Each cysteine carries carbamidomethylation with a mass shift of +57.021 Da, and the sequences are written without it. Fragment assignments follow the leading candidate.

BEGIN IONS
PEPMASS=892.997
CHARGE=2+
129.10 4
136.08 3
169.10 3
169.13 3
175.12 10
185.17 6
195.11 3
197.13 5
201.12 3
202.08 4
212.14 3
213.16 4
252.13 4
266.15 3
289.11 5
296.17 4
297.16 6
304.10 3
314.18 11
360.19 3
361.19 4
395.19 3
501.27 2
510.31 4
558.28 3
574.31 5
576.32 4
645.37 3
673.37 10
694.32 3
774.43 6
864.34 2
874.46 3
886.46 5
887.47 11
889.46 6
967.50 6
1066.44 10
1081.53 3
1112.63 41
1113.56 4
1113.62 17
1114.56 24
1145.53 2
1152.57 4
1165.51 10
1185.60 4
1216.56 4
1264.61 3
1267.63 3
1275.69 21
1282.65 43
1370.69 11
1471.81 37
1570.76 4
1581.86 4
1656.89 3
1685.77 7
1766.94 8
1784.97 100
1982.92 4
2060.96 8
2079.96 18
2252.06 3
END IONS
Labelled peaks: 1112.63 -> y10+ | 1471.81 -> y13+ | 1275.69 -> y11+ | 314.18 -> b3+ | 175.12 -> y1+ | 673.37 -> b6+ | 774.43 -> y7+ | 297.16 -> b3-NH3+ | 296.17 -> b3-H2O+ | 510.31 -> b5+ | 360.19 -> int(PVY) | 169.10 -> b2-NH3+ | 1656.89 -> y15+ | 136.08 -> imm Y | 645.37 -> a6+
Plausible peptides:
1) KGQPVYPQIGAQVLMR (90%)
Monoisotopic mass: 1783.9767 Da
Cleavages seen: 6 of 15
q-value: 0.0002

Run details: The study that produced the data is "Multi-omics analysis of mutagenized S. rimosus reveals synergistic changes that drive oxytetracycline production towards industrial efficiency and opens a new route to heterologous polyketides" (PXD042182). This sample is of Streptomyces rimosus subsp. rimosus origin. Multi-omics comparison of wild-type Streptomyces rimosus with a classical-mutagenesis oxytetracycline hyperproducer, and a derivative in which the oxytetracycline cluster was deleted, grown in mannitol minimal medium. Label-free proteomes were taken during the oxytetracycline production phase (24 h) in biological triplicates. The runs here are MaxQuant peak-list partitions that each contain spectra from all samples. Experimental condition: material: cells. Digested with trypsin. The spectra were recorded on Q Exactive HF. Charge deconvolution was applied to those fragments whose charge was readable.